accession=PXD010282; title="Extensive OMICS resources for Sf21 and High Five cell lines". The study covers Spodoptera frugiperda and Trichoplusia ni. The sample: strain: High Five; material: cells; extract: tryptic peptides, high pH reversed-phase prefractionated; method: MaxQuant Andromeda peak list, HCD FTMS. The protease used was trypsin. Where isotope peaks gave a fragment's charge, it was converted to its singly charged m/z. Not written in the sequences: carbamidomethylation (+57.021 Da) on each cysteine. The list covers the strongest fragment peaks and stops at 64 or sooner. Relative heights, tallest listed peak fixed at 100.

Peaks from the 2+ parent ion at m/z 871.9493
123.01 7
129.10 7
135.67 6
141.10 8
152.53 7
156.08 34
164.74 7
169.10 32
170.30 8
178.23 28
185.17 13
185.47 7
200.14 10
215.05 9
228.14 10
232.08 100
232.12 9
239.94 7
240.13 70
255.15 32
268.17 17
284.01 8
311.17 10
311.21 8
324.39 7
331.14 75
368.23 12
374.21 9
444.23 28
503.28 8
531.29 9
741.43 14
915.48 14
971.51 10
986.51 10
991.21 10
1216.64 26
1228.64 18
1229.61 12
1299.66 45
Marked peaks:
ion	m/z
y1	156.08
y2	255.15
y3	368.23
y4	531.29
y6	741.43
y11	1228.64
y12	1299.66
b2	232.08
b3	331.14
b4	444.23
int. PLY	374.21
Proposed sequence: ACVIANQASSPLYIVH, 99%
Elemental formula: C77H123N21O23S; Precursor error: +1.1 ppm; Species: Trichoplusia ni; Cleavage: one end was not made by the enzyme; Residues the ladder does not order: A1-C2, N6-S10, P11-L12